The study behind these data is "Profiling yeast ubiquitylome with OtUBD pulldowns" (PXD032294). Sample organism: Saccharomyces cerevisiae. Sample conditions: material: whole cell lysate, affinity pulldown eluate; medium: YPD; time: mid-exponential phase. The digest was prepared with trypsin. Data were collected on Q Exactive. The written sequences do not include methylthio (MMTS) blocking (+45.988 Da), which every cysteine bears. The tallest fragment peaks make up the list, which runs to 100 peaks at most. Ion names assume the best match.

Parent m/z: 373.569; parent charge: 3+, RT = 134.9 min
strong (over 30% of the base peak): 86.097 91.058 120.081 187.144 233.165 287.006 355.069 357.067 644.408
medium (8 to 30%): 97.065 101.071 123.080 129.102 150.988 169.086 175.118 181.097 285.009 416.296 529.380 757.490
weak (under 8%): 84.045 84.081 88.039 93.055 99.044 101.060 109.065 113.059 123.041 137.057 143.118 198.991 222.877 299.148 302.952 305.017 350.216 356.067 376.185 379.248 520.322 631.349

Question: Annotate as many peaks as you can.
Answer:
- y1, 175.118
- y3, 416.296
- y4, 529.380
- y5, 644.408
- y6, 757.490
- y6++, 379.248
- a2, 187.144
- FLD internal, 376.185
- immonium K-NH3, 84.081
- immonium L/I, 86.097
- immonium D, 88.039
- immonium F, 120.081

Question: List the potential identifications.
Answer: TLFLDILKR
Estimated probability: 0.99

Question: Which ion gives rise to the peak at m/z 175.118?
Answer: At m/z 175.118: y1, corresponding to the last residue (R), charge 1+.

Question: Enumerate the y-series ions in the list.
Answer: y1, y3, y4, y5 and y6.